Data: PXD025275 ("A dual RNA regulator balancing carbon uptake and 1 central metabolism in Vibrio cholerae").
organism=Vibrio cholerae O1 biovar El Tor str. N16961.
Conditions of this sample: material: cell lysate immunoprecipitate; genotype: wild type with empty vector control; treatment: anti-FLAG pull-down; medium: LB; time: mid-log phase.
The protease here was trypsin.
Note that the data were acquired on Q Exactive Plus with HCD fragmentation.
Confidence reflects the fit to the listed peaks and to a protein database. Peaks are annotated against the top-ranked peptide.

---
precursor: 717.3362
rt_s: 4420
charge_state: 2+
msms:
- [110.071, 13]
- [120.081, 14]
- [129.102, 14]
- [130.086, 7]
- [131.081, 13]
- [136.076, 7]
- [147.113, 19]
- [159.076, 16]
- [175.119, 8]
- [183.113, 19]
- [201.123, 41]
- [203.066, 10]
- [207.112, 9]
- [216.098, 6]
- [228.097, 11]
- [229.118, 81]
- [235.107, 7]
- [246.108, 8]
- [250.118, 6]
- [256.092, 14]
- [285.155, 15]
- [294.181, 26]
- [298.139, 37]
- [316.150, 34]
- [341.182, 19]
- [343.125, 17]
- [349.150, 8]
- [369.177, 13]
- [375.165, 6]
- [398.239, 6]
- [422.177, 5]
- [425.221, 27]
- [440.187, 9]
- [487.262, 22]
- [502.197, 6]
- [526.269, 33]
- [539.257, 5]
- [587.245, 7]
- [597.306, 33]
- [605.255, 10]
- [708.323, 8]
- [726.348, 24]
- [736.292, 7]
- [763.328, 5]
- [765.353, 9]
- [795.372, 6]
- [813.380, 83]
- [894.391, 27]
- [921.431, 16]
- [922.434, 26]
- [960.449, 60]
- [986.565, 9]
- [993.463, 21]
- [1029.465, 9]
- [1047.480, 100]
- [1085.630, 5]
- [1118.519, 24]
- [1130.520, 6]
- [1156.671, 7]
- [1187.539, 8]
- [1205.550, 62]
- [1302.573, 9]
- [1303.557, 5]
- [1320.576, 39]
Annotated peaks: 147.11 = y1 +K; 294.18 = y2 +F; 425.22 = y3 +M; 526.27 = y4 +T; 597.31 = y5 +A; 726.35 = y6 +E; 813.38 = y7 +S; 960.45 = y8 +F; 1047.48 = y9 +S; 1118.52 = y10 +A; 1205.55 = y11 +S; 1320.58 = y12 +D; 229.12 = b2 +ID; 316.15 = b3 +S; 708.32 = b7; 129.10 = y1-H2O; 130.09 = y1-NH3; 795.37 = y7-H2O; 1029.47 = y9-H2O; 1187.54 = y11-H2O; 1302.57 = y12-H2O; 1303.56 = y12-NH3; 298.14 = b3-H2O; 369.18 = b4-H2O; 201.12 = a2; 131.08 = internal SA-CO; 159.08 = internal SA; 203.07 = internal DS; 207.11 = internal SF-CO; 228.10 = internal SAS-H2O; 235.11 = internal SF; 246.11 = internal SAS; 120.08 = immonium F
Ranking:
  IDSASFSEATMFK (confident)
Modifications: none | Theoretical neutral mass: 1432.6544 Da | Bond coverage: 12 of 12 | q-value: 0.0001 | Source protein: Negative modulator of initiation of replication (seqA, Q9KQA4) | Residues: 98-110 | Protein's organism: Vibrio cholerae | Precursor neutral mass: 1432.658 Da